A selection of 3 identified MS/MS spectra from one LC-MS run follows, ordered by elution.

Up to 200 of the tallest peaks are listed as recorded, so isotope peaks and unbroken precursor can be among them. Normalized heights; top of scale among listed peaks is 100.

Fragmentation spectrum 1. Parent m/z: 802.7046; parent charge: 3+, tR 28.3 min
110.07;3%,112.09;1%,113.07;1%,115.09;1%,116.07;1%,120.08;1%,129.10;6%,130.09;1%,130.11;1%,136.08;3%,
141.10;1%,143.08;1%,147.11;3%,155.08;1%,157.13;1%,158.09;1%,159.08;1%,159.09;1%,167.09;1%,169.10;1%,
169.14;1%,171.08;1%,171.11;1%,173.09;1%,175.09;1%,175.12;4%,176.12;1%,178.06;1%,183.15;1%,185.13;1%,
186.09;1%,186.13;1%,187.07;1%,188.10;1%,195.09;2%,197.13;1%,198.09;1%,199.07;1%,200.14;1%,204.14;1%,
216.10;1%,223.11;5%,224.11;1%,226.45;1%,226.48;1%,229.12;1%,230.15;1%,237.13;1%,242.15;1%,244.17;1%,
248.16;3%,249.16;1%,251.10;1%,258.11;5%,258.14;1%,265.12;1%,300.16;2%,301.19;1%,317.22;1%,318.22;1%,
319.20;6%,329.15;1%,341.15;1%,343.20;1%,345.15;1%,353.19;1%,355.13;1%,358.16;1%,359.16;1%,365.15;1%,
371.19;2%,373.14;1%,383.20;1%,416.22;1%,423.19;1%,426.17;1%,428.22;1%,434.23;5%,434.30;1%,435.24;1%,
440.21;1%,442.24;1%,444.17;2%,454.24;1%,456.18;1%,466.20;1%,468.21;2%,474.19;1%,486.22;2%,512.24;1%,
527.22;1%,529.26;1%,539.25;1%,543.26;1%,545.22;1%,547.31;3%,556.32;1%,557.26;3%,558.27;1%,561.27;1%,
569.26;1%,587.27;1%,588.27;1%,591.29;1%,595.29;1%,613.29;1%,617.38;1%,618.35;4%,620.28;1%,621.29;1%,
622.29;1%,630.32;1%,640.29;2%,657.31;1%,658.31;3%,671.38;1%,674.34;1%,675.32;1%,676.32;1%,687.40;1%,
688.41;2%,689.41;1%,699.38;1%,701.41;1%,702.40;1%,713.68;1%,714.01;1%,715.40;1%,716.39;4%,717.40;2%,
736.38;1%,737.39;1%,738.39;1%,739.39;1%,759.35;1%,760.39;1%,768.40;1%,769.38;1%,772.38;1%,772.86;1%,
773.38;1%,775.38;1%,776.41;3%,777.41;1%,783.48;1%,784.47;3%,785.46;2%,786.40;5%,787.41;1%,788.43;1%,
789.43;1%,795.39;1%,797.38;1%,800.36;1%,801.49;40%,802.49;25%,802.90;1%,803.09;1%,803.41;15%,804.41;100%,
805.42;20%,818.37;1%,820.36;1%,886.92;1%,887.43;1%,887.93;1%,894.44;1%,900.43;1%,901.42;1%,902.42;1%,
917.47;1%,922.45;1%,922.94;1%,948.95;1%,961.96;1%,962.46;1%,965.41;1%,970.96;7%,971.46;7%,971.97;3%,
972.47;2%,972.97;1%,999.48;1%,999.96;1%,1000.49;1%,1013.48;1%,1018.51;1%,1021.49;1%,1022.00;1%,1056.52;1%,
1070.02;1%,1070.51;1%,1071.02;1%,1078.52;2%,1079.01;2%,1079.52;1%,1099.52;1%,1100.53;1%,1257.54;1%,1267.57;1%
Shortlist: {"SYNTPATQTQEREPEPWSER": "probable"}
Ions assigned: [(175.12, "y1"), (674.34, "y5"), (900.43, "y7"), (772.38, "y12^2"), (886.92, "y14^2"), (922.45, "y15^2"), (970.96, "y16^2"), (1021.49, "y17^2"), (1078.52, "y18^2"), (251.10, "b2"), (365.15, "b3"), (466.20, "b4"), (158.09, "y1-17"), (657.31, "y5-17"), (961.96, "y16-18^2"), (962.46, "y16-17^2"), (1070.02, "y18-17^2"), (999.96, "b17-17^2"), (223.11, "a2"), (112.09, "imm(R-17)"), (136.08, "imm(Y)"), (159.09, "imm(W)"), (176.12, "y1 M+1"), (224.11, "a2 M+1"), (887.43, "y14^2 M+1"), (887.93, "y14^2 M+2"), (922.94, "y15^2 M+1"), (971.46, "y16^2 M+1"), (971.97, "y16^2 M+2"), (972.47, "y16^2 M+3"), (1022.00, "y17^2 M+1")]
Apparently also in the isolation window: IGEVHEGTATM(ox)DWM(ox)EQEQER [z=3] - b2 171.11, b3 300.16, y4 561.27, y6 818.37, b9 894.44, y7 965.41

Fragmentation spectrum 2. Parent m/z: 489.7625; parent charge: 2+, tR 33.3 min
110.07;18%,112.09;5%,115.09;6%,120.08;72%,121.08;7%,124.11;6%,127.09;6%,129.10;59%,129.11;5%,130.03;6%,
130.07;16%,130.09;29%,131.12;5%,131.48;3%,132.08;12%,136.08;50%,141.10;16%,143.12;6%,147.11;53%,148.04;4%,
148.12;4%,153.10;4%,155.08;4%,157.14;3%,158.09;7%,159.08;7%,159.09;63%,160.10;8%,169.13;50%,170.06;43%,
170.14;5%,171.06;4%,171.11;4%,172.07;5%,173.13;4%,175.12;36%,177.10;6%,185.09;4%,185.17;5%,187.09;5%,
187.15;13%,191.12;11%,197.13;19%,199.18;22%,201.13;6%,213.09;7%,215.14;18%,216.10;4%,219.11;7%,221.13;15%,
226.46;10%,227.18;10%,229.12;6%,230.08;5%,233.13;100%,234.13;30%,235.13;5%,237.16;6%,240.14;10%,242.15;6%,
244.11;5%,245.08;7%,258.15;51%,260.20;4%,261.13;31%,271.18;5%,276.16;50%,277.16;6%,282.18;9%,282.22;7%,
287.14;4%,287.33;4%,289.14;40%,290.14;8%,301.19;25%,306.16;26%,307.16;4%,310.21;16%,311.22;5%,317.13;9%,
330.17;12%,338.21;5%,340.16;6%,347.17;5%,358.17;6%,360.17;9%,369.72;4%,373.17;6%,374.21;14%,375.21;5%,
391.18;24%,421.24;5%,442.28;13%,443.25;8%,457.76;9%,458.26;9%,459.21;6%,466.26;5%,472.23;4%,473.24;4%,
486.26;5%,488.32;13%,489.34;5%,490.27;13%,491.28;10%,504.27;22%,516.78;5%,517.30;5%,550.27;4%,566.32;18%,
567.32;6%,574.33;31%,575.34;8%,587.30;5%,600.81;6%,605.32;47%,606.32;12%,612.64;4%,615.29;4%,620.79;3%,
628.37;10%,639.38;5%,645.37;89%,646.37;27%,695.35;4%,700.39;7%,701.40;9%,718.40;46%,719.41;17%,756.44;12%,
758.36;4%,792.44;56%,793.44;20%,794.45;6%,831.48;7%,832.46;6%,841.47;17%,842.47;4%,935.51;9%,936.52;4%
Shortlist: {"M(ox)LLTLDEK": "secure"}
Ions assigned: [(147.11, "y1"), (276.16, "y2"), (391.18, "y3"), (504.27, "y4"), (605.32, "y5"), (718.40, "y6"), (831.48, "y7"), (261.13, "b2"), (374.21, "b3"), (129.10, "y1-18"), (130.09, "y1-17"), (258.15, "y2-18"), (373.17, "y3-18"), (486.26, "y4-18"), (587.30, "y5-18"), (700.39, "y6-18"), (197.13, "b2-64"), (310.21, "b3-64"), (639.38, "b6-64"), (233.13, "a2"), (457.76, "p-64^2"), (330.17, "internal-TLD"), (443.25, "internal-LTLD"), (459.21, "internal-TLDE"), (148.12, "y1 M+1"), (277.16, "y2 M+1"), (311.22, "b3-64 M+1"), (375.21, "b3 M+1"), (458.26, "p-64^2 M+1"), (606.32, "y5 M+1")]

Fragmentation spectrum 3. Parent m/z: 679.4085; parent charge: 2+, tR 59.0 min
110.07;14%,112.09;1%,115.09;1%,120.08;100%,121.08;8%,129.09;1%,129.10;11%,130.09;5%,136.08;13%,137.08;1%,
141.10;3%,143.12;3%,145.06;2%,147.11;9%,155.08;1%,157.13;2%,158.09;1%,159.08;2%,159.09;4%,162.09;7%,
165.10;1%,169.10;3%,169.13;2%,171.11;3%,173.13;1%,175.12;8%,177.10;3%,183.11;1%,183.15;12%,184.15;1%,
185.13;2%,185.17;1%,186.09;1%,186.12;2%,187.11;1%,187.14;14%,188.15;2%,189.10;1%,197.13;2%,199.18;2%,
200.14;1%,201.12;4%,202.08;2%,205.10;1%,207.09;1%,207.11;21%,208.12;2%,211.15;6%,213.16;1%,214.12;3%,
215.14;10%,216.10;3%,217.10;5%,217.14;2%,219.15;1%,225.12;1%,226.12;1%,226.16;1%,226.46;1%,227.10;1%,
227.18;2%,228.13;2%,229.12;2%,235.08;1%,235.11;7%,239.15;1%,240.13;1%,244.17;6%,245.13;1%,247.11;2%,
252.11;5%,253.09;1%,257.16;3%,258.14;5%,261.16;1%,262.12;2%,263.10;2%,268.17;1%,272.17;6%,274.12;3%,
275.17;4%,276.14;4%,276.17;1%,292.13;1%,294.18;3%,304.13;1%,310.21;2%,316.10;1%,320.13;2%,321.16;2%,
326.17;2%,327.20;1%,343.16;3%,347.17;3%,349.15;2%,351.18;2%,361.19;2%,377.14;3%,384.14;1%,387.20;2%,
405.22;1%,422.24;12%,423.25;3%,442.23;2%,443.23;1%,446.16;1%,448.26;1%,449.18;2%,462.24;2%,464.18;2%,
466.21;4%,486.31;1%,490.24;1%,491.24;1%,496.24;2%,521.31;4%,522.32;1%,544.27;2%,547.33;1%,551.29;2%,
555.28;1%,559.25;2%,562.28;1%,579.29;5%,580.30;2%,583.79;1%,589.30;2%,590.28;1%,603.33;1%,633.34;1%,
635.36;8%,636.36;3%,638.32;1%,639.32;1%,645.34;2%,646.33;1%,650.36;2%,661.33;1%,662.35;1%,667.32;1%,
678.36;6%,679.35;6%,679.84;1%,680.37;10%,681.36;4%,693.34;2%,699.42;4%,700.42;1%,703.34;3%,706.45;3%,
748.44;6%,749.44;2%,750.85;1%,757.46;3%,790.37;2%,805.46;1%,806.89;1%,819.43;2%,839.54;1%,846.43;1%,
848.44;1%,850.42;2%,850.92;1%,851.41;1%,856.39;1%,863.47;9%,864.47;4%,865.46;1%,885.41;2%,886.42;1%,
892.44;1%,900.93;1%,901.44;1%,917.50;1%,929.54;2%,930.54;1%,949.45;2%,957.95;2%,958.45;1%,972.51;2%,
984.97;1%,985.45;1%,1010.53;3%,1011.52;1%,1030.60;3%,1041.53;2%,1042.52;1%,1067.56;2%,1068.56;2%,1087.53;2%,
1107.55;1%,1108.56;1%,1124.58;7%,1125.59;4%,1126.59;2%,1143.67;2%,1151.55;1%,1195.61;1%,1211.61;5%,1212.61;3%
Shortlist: {"TILTATPIVGFPK": "secure"}
Ions assigned: [(147.11, "y1"), (244.17, "y2"), (448.26, "y4"), (547.33, "y5"), (757.46, "y7"), (929.54, "y9"), (1030.60, "y10"), (1143.67, "y11"), (215.14, "b2"), (129.10, "y1-18"), (130.09, "y1-17"), (226.16, "y2-18"), (197.13, "b2-18"), (310.21, "b3-18"), (187.14, "a2"), (120.08, "imm(F)"), (121.08, "imm(F) M+1"), (188.15, "a2 M+1"), (930.54, "y9 M+1")]
Apparently also in the isolation window: FSGGFDINVFQK [z=2] - b2 235.11, y2 275.17, b3 292.13, b4 349.15, y3 422.24, y5 635.36, y6 748.44, y7 863.47, y8 1010.53, y10 1124.58, y11 1211.61

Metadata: The digesting enzyme was trypsin. Fragment ions were generated by HCD.